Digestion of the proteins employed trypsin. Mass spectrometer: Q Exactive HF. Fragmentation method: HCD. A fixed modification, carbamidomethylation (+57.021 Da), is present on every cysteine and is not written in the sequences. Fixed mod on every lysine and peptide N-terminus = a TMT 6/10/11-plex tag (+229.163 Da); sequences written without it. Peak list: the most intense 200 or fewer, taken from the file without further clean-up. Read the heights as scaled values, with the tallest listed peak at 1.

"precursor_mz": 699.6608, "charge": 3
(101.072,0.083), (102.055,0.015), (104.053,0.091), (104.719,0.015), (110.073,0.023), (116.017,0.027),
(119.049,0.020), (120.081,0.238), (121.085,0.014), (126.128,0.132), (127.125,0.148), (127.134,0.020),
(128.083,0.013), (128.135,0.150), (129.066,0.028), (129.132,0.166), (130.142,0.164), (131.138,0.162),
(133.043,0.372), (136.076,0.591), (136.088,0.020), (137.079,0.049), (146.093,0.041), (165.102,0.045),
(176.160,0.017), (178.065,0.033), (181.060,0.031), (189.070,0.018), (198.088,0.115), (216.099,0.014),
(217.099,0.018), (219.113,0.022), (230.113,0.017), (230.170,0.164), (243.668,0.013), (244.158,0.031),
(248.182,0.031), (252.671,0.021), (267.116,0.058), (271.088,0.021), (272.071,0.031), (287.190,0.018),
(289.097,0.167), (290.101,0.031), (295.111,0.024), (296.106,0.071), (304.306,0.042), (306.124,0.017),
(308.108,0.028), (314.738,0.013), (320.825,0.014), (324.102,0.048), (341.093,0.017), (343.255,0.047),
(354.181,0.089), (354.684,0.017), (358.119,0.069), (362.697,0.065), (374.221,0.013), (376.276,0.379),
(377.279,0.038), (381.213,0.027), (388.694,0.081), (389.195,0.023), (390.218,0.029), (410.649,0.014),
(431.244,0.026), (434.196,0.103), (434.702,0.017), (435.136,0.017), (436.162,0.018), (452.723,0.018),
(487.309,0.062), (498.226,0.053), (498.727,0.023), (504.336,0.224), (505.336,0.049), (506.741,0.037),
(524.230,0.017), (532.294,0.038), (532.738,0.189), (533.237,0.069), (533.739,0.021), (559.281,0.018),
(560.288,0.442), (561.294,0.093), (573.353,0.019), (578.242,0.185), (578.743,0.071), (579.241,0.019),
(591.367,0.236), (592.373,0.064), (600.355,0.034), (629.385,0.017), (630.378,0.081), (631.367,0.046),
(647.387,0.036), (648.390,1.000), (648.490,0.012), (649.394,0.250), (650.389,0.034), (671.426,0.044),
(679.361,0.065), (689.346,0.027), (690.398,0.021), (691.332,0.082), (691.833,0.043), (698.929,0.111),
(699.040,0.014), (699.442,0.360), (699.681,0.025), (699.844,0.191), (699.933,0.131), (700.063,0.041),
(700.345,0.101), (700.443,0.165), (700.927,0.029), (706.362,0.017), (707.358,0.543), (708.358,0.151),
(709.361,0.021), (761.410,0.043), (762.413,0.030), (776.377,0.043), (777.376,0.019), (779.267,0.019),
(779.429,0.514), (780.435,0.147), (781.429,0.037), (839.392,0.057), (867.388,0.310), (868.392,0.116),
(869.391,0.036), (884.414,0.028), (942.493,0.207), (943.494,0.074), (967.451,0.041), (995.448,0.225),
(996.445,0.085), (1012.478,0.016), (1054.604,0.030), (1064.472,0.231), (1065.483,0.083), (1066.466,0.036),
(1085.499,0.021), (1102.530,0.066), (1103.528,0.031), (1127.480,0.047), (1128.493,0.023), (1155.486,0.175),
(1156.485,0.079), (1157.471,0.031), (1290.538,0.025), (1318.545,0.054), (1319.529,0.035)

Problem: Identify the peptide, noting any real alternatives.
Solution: GSGEFCQCYMGSQK - 99%

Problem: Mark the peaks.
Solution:
* 648.390 = y4+
* 136.076 = Y immonium
* 707.358 = b5+
* 779.429 = y5+
* 560.288 = b4+
* 376.276 = y1+
* 133.043 = C(cam) immonium
* 867.388 = b6+
* 649.394 = y4+ isotope
* 120.081 = F immonium
* 591.367 = y3+
* 995.448 = b7+
* 504.336 = y2+
* 942.493 = y6+
* 1155.486 = b8+
* 289.097 = internal CQ
* 129.132 = tag reporter
* 130.142 = tag reporter
* 230.170 = intact tag
* 131.138 = tag reporter
* 708.358 = b5+ isotope
* 128.135 = tag reporter
* 127.125 = tag reporter
* 780.435 = y5+ isotope
* 126.128 = tag reporter
* 868.392 = b6+ isotope
* 198.088 = internal SQ-H2O
* 561.294 = b4+ isotope
* 104.053 = M immonium
* 996.445 = b7+ isotope
* 101.072 = Q immonium
* 630.378 = y4-H2O+
* 1156.485 = b8+ isotope
* 943.494 = y6+ isotope
* 296.106 = internal CY-CO
* 1102.530 = y7+
* 679.361 = a5+
* 592.373 = y3+ isotope
* 487.309 = y2-NH3+
* 267.116 = internal YM-CO
* 839.392 = a6+
* 1318.545 = b9+
* 505.336 = y2+ isotope
* 137.079 = Y immonium isotope
* 324.102 = internal CY
* 1127.480 = a8+
* 631.367 = y4-NH3+
* 967.451 = a7+
* 377.279 = y1+ isotope
* 532.294 = a4+
* 869.391 = b6+ 2nd isotope
* 244.158 = y2-NH3++
* 290.101 = internal CQ isotope
* 1103.528 = y7+ isotope
* 390.218 = y5++
* 308.108 = internal FC
* 381.213 = y5-H2O++
* 689.346 = b5-H2O+
* 431.244 = b3+
* 1290.538 = a9+
* 295.111 = internal YM
* 1128.493 = a8+ isotope
* 1085.499 = y7-NH3+
* 252.671 = y2++
* 709.361 = b5+ 2nd isotope
* 127.134 = tag reporter
* 573.353 = y3-H2O+
* 189.070 = internal MG
* 287.190 = b1+
* 102.055 = E immonium
* 121.085 = F immonium isotope
* 216.099 = internal SQ
* 374.221 = b2+

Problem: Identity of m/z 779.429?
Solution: m/z 779.429: y5+, the last 5 residues (MGSQK), charge 1+.

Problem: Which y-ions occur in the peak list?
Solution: y1, y2, y3, y4, y5, y6 and y7.

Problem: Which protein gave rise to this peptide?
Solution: Fibronectin type III domain containing 3a (Fndc3a, A0A8I6AXU9), residues 433 to 446.